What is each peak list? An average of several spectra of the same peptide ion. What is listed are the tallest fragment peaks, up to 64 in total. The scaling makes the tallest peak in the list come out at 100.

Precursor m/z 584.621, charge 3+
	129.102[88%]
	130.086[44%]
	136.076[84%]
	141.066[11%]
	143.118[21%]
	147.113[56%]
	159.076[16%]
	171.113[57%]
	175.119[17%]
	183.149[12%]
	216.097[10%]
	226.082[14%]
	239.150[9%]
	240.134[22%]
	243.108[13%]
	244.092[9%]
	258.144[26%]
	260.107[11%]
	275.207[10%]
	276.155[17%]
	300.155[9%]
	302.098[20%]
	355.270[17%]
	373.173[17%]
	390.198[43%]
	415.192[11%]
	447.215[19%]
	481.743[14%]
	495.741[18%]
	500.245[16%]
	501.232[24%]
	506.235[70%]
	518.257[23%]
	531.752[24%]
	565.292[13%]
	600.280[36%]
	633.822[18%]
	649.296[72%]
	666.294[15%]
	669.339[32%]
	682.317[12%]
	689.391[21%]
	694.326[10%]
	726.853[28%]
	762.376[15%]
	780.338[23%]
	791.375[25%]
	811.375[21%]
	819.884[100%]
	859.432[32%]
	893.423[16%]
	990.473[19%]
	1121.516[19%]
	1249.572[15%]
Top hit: IGEDAHRNPLMQNEK - confident
Explained intensity: 67%
Backbone bonds with an ion: 13 of 14
Protein: Phosphoethanolamine transferase EptA (eptA, P30845)
Location: 219-233
Protein's organism: Escherichia coli
Order not shown by the fragments: R7-N8
Fragment assignments:
	129.102[88%] = y1-H2O
	130.086[44%] = y1-NH3
	136.076[84%] = n/a
	141.066[11%] = n/a
	143.118[21%] = a2
	147.113[56%] = y1
	159.076[16%] = n/a
	171.113[57%] = b2
	175.119[17%] = n/a
	183.149[12%] = n/a
	216.097[10%] = int(NE-CO)
	226.082[14%] = int(NE-H2O)
	239.150[9%] = n/a
	240.134[22%] = n/a
	243.108[13%] = int(QN)
	244.092[9%] = int(NE)
	258.144[26%] = y2-H2O
	260.107[11%] = int(MQ)
	275.207[10%] = n/a
	276.155[17%] = y2
	300.155[9%] = b3
	302.098[20%] = int(GED)
	355.270[17%] = n/a
	373.173[17%] = y3-NH3
	390.198[43%] = y3
	415.192[11%] = n/a
	447.215[19%] = b8²⁺
	481.743[14%] = n/a
	495.741[18%] = b9²⁺
	500.245[16%] = y4-H2O
	501.232[24%] = y4-NH3
	506.235[70%] = n/a
	518.257[23%] = y4
	531.752[24%] = n/a
	565.292[13%] = y9²⁺
	600.280[36%] = n/a
	633.822[18%] = y10²⁺
	649.296[72%] = y5
	666.294[15%] = n/a
	669.339[32%] = y11²⁺
	682.317[12%] = n/a
	689.391[21%] = n/a
	694.326[10%] = n/a
	726.853[28%] = y12²⁺
	762.376[15%] = y6
	780.338[23%] = n/a
	791.375[25%] = y13²⁺
	811.375[21%] = y14-NH3²⁺
	819.884[100%] = y14²⁺
	859.432[32%] = y7
	893.423[16%] = b8
	990.473[19%] = b9
	1121.516[19%] = n/a
	1249.572[15%] = n/a

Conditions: Source species: Escherichia coli. Precursor fragmentation: HCD.